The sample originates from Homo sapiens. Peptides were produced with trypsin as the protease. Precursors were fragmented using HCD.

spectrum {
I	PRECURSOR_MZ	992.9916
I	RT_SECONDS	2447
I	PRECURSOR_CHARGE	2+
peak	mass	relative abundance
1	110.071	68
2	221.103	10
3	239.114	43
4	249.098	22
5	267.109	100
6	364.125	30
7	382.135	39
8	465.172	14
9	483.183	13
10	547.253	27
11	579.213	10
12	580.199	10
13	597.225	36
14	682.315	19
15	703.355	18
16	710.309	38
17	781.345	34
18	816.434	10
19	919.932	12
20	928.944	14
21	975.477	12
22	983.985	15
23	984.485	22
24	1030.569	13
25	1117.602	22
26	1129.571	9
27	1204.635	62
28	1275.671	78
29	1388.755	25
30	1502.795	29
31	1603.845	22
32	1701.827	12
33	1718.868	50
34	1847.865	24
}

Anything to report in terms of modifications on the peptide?
None to report.

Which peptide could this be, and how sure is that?
HEDTNLASSTIIRPGMDK
Reliability: probable, 90%
Competing matches: -

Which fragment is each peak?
[(547.253, "y5"), (703.355, "y6 +R"), (816.434, "y7 +I"), (1030.569, "y9 +TI"), (1117.602, "y10 +S"), (1204.635, "y11 +S"), (1275.671, "y12 +A"), (1388.755, "y13 +L"), (1502.795, "y14 +N"), (1603.845, "y15 +T"), (1718.868, "y16 +D"), (267.109, "b2 +HE"), (382.135, "b3 +D"), (483.183, "b4 +T"), (597.225, "b5 +N"), (710.309, "b6 +L"), (781.345, "b7 +A"), (919.932, "b17++"), (249.098, "b2-H2O"), (364.125, "b3-H2O"), (465.172, "b4-H2O"), (579.213, "b5-H2O"), (580.199, "b5-NH3"), (239.114, "a2"), (682.315, "a6"), (983.985, "p-H2O++"), (984.485, "p-NH3++"), (110.071, "imm H")]

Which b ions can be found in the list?
b2, b3, b4, b5, b6, b7 and b17.